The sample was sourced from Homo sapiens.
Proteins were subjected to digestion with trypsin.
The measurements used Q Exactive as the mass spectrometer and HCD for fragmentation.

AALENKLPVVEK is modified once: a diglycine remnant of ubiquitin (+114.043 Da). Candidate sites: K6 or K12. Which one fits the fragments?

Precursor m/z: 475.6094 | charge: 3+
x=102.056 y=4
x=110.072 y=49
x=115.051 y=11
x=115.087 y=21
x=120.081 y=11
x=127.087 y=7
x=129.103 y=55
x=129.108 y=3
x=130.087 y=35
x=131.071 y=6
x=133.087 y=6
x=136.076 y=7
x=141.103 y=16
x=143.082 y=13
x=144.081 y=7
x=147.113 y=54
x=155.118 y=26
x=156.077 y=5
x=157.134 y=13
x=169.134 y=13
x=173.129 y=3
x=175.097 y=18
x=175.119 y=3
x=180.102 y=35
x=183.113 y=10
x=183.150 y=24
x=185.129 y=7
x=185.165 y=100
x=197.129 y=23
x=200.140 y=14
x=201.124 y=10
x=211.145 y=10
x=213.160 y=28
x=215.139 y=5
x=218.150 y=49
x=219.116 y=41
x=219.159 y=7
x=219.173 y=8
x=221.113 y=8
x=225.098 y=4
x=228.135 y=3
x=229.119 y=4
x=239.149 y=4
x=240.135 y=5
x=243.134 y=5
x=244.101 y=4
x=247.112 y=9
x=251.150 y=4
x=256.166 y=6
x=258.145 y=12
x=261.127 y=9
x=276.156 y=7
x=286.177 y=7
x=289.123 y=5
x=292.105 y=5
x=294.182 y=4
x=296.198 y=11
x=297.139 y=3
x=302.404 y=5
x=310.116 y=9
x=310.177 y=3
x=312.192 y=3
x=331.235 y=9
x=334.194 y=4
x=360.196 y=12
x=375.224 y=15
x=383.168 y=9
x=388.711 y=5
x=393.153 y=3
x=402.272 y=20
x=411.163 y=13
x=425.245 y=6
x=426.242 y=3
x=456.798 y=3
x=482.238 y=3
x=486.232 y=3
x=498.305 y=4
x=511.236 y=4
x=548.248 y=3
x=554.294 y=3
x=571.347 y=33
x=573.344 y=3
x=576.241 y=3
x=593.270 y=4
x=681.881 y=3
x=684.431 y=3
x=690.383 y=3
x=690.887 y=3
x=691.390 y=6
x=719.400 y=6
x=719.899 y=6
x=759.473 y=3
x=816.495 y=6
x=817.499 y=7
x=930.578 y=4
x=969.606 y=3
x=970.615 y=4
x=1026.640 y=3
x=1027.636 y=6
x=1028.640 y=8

On the basis of y1+ at 147.113, y3+ at 375.224 and y5+ at 571.347, the site that fits is K6, not K12. The modification sits at K6, so the peptide is AALENK(+114.04)LPVVEK.

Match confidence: 99%
Labelled peaks:
- 147.113: y1+
- 276.156: y2+
- 375.224: y3+
- 571.347: y5+
- 286.177: y5++
- 684.431: y6+
- 143.082: b2+
- 256.166: b3+
- 129.103: y1-H2O+
- 130.087: y1-NH3+
- 258.145: y2-H2O+
- 115.087: a2+
- 102.056: imm. E